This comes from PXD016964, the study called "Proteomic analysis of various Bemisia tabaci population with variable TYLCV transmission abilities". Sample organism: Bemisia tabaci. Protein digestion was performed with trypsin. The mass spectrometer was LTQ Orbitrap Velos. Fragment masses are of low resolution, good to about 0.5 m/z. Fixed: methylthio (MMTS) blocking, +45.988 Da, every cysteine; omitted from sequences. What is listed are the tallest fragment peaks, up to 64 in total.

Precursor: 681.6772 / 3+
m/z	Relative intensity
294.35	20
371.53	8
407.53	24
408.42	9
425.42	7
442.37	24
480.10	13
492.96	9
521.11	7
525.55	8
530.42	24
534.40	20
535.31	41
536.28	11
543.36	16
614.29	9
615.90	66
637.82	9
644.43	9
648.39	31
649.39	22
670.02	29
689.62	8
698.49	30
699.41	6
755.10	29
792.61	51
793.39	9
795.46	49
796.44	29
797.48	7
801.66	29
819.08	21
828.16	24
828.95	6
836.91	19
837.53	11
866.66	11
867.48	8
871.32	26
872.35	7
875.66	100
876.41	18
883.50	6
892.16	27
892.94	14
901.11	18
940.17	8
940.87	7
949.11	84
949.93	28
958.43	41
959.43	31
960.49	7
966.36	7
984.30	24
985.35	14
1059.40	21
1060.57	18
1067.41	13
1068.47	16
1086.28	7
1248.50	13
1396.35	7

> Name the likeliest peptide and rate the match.
GGQQAGDADALTYFIQLFK - 0.99

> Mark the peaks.
294.35 → y2
535.31 → y4
648.39 → y5
795.46 → y6
958.43 → y7
480.10 → y7(2+)
1059.40 → y8
530.42 → y8(2+)
801.66 → y14(2+)
836.91 → y15(2+)
901.11 → y16(2+)
442.37 → b5
614.29 → b7
871.32 → b10
984.30 → b11
492.96 → b11(2+)
543.36 → b12(2+)
1248.50 → b13
698.49 → b14(2+)
755.10 → b15(2+)
819.08 → b16(2+)
875.66 → b17(2+)
949.11 → b18(2+)
792.61 → y14-H2O(2+)
828.16 → y15-H2O(2+)
892.16 → y16-H2O(2+)
966.36 → b11-H2O
1067.41 → b12-H2O
534.40 → b12-H2O(2+)
615.90 → b13-H2O(2+)
866.66 → b17-H2O(2+)
940.17 → b18-H2O(2+)
536.28 → y4 iso1
796.44 → y6 iso1
872.35 → b10 iso1
959.43 → y7 iso1
985.35 → b11 iso1

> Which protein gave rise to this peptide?
Fatty acid synthase (BEMITA_LOCUS7657, A0A9P0F5D1), residues 2264 to 2282; it is shared, with other genes numbering 1.